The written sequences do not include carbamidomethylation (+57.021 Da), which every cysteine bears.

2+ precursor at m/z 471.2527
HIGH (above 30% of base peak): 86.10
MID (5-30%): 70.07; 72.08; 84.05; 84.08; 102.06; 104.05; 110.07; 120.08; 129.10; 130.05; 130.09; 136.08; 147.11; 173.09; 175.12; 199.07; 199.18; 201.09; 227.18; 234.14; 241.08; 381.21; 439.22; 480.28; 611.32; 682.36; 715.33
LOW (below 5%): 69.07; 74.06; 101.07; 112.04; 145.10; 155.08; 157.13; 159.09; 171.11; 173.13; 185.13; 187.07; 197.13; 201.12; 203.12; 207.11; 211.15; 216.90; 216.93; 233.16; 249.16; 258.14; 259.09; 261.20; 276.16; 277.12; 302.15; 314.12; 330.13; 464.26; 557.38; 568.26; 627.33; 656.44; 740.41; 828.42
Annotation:
m/z 84.05: imm(E-H2O)
m/z 84.08: imm(K-NH3)
m/z 86.10: imm(L/I)
m/z 102.06: imm(E)
m/z 120.08: imm(F)
m/z 129.10: y1-H2O
m/z 130.09: y1-NH3
m/z 136.08: imm(Y)
m/z 147.11: y1
m/z 199.18: a2
m/z 227.18: b2
m/z 258.14: y2-H2O
m/z 276.16: y2
m/z 277.12: internal FE
m/z 439.22: y3
m/z 568.26: y4
m/z 715.33: y5
m/z 828.42: y6
Putative IDs: {"LLFEYEK": 0.99}
Modified residues: none
Formula: C46H68N8O13
Calculated monoisotopic mass: 940.4906 Da
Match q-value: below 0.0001

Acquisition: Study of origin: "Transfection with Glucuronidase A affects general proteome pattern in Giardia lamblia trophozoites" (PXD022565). The sample was prepared from Giardia duodenalis assemblage B. The sample: strain: WBC6; material: trophozoites; genotype: wild type (untransfected); medium: modified TYI-S-33. Proteolysis was carried out with trypsin. Fragmentation: HCD; instrument: Q Exactive HF.